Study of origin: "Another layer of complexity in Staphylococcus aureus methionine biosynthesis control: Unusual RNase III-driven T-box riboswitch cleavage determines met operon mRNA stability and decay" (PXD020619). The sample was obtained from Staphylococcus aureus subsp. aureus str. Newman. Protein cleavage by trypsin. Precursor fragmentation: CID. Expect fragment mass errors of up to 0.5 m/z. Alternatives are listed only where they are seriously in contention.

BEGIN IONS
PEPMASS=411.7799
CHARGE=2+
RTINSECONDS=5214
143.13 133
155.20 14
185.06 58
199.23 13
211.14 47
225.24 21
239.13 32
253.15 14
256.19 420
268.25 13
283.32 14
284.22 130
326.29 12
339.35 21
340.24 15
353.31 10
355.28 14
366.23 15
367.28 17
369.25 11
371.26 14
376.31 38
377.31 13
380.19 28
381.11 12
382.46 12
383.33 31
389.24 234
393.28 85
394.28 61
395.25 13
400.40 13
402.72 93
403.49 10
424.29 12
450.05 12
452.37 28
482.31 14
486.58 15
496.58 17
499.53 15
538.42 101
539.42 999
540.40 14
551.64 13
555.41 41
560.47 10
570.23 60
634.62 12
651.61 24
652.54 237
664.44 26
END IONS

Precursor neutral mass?
Neutral mass = 2 × (m/z − 1.00728) = 821.545 Da.

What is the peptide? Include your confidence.
1. AIVGTIIK[+8.0142] - near certain

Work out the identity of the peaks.
185.06 (b2), 256.19 (a3), 284.22 (b3), 376.31 (y7++), 402.72 (precursor-H2O++), 539.42 (y5), 540.40 (y5 isotope), 555.41 (b6)

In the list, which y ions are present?
y5 and y7.

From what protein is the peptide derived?
Phenol-soluble modulin alpha 4 peptide (psmA4, P0C822), residues 2 to 9.

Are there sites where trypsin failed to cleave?
No site was missed.